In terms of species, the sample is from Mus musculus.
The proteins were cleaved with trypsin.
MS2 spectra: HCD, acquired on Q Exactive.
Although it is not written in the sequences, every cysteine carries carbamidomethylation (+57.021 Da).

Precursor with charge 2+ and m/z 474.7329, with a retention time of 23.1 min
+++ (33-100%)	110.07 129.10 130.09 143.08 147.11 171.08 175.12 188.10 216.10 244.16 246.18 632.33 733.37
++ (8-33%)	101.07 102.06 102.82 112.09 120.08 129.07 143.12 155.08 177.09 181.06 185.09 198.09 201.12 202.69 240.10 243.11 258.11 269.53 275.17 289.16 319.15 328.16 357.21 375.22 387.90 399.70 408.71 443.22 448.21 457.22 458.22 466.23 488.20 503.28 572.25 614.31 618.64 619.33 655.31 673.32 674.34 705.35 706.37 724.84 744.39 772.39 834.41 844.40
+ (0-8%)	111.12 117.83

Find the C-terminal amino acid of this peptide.
Lysine, written K.

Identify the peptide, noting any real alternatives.
NTTEQEVK (0.99)

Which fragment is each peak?
- y1-H2O, 129.10
- y6, 733.37
- y1, 147.11
- y2, 246.18
- y1-NH3, 130.09
- a2, 188.10
- b2, 216.10
- y5, 632.33
- y4, 503.28
- b2-H2O, 198.09
- int. TEQE, 488.20
- y5-H2O, 614.31
- Imm-Q, 101.07
- y3-H2O, 357.21
- y7, 834.41
- y7-H2O^2, 408.71
- precursor-NH3^2, 466.23
- Imm-E, 102.06
- y3, 375.22

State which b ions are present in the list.
b2.

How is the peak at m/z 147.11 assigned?
m/z 147.11, ion y1, the last residue (K), charge 1+.